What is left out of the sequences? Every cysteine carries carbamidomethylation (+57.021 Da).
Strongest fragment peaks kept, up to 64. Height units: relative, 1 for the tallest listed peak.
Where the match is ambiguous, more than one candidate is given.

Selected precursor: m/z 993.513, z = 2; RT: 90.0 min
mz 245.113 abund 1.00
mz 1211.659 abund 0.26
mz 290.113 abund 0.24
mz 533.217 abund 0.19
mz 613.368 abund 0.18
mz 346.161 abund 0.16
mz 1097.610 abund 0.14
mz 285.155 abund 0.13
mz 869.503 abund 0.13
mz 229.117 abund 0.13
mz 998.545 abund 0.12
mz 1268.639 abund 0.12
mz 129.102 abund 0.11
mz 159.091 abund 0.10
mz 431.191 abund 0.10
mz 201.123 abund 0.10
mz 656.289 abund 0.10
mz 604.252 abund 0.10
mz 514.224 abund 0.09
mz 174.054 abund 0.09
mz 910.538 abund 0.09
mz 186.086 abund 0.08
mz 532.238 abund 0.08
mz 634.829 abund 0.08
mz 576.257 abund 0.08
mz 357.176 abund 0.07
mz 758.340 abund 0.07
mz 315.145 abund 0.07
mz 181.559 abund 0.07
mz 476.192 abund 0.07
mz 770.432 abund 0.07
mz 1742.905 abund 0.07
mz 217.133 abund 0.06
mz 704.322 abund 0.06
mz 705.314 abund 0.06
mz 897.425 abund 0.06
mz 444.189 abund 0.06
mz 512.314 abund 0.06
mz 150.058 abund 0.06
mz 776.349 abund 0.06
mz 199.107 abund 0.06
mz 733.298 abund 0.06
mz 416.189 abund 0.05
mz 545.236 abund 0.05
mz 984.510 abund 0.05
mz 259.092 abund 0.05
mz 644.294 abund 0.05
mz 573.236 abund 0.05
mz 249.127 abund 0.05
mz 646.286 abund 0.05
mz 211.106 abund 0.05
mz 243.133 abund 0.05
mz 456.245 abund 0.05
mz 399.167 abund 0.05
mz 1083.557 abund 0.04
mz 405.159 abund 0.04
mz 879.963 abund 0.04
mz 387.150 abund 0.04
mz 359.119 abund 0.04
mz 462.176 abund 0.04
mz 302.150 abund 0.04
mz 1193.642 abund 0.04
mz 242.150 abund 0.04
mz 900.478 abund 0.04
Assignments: 150.06 -> y1, 186.09 -> b2, 249.13 -> y2, 285.16 -> b3, 512.31 -> b5, 613.37 -> b6, 634.83 -> b12^2, 910.54 -> b9, 984.51 -> precursor-H2O^2, 1268.64 -> b12
Proposed sequence: NAVKVTPSLNEDLQVEVM - 90%
Modified residues: none | Elemental formula: C85H144N22O30S | Explained intensity: 15% | Bonds covered: 8 of 17 | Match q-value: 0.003 | Protein: Brefeldin A-inhibited guanine nucleotide-exchange protein 3 (ARFGEF3, Q5TH69) | Location: 99-116 | Protein's organism: Homo sapiens | Observed mass: 1985.011 Da | Termini: one end was not made by the enzyme | Residues whose order the peaks leave open: N1-A2, K4-V5, P7-L9, N10-D12, L13-E16

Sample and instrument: Biological source: Homo sapiens. The digest was prepared with chymotrypsin. MS/MS on Orbitrap Eclipse, fragmentation by HCD.